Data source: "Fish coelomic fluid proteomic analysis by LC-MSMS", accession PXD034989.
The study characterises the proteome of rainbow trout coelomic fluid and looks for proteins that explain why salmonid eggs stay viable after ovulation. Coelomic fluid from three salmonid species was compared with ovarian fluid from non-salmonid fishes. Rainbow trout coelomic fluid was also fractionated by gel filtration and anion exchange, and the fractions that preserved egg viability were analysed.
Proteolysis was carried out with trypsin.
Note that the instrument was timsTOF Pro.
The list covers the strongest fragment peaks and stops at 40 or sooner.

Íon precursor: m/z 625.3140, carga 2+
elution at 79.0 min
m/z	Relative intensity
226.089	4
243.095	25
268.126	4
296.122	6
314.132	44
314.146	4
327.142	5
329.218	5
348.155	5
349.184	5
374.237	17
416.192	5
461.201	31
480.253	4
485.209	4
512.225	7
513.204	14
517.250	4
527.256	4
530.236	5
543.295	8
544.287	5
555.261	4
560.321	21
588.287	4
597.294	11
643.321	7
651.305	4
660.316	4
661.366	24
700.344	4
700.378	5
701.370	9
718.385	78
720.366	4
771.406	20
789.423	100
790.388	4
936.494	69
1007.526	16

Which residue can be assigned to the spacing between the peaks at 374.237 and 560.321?
Gap of 186.084 observed, consistent with residue mass 186.079 for tryptophan (W).

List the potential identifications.
(+42.01)-AEAFAGTWNLK
Match confidence: 99%

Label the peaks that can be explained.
{"243.095": "b2", "296.122": "b3-H2O", "314.132": "b3", "348.155": "internal EAF", "374.237": "y3", "416.192": "internal AGTW", "461.201": "b4", "543.295": "y4-NH3", "560.321": "y4", "661.366": "y5", "700.378": "y6-H2O", "701.370": "y6-NH3", "718.385": "y6", "771.406": "y7-H2O", "789.423": "y7", "936.494": "y8", "1007.526": "y9"}

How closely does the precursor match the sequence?
The deviation from the calculated m/z of 625.3142 is -0.4 ppm.

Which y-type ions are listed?
y3, y4, y5, y6, y7, y8 and y9.

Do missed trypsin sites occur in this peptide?
Count: 0.